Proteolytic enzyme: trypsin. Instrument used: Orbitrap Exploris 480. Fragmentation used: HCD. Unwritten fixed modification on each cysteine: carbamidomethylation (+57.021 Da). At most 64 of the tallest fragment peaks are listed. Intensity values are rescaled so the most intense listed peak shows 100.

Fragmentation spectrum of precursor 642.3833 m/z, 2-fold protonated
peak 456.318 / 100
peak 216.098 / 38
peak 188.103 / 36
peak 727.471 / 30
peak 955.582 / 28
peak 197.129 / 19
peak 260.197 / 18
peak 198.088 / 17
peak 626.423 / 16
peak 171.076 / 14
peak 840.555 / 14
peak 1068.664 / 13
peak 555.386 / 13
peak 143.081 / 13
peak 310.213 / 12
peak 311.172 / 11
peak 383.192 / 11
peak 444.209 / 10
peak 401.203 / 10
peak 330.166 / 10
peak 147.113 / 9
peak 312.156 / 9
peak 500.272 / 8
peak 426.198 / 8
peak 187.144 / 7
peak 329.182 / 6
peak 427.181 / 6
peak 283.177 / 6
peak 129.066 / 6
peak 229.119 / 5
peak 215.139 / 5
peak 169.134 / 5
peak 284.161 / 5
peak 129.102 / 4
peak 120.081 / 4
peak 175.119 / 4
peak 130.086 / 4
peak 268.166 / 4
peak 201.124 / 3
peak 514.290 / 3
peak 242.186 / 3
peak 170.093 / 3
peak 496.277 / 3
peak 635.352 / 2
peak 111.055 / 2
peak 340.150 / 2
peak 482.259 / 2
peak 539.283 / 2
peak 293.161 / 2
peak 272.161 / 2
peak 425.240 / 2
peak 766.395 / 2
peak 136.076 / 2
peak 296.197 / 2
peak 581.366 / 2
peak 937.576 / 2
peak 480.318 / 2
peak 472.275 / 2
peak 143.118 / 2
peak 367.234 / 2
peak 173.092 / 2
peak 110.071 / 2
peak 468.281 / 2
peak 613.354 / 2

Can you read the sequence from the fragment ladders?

Precursor m/z 642.3833 at 2+ works out to 1282.752 Da neutral mass.

y ladder, read from the C-terminal end, beginning with water plus a proton (19.018):
y1 147.113: +128.095 = K
y2 260.197: +113.084 = L/I
y4 456.318: +196.121 = a mass that would fit P + V
y5 555.386: +99.068 = V
y6 626.423: +71.037 = A
y7 727.471: +101.048 = T
y8 840.555: +113.084 = L/I
y9 955.582: +115.027 = D
y10 1068.664: +113.082 = L/I
From the last y ion up to MH+: 215.10 = a mass that would fit N + T, or Q + S

Start at 1.007 (a proton) and follow the b series from the N-terminus:
b2 216.098: +215.091 = a mass that would fit N + T, or Q + S
b3 329.182: +113.084 = L/I
b4 444.209: +115.027 = D

From these steps alone: [215.091 Da]LDLTAV[196.121 Da]LK. Mass does not tell L from I, so L stands for either.

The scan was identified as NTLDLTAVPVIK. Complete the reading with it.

The gap of 215.091 is NT, calculated 215.091.
The gap of 196.121 is PV, calculated 196.121.
Whole peptide: calculated 1282.750 Da, measured 1282.752.

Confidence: 0.99
Interpreted peaks:
129.10 y1-H2O
130.09 y1-NH3
147.11 y1
169.13 VP-CO internal
173.09 TA internal
187.14 TL-CO internal
188.10 a2
197.13 VP internal
198.09 b2-H2O
201.12 LD-CO internal
215.14 TL internal
216.10 b2
229.12 LD internal
242.19 y2-H2O
260.20 y2
268.17 AVP internal
272.16 TAV internal
296.20 VPV internal
310.21 PVI internal
311.17 b3-H2O
312.16 b3-NH3
329.18 b3
330.17 TLD internal
367.23 AVPV internal
401.20 DLTA internal
426.20 b4-H2O
427.18 b4-NH3
444.21 b4
456.32 y4
539.28 b5-H2O
555.39 y5
626.42 y6
727.47 y7
840.56 y8
937.58 y9-H2O
955.58 y9
1068.66 y10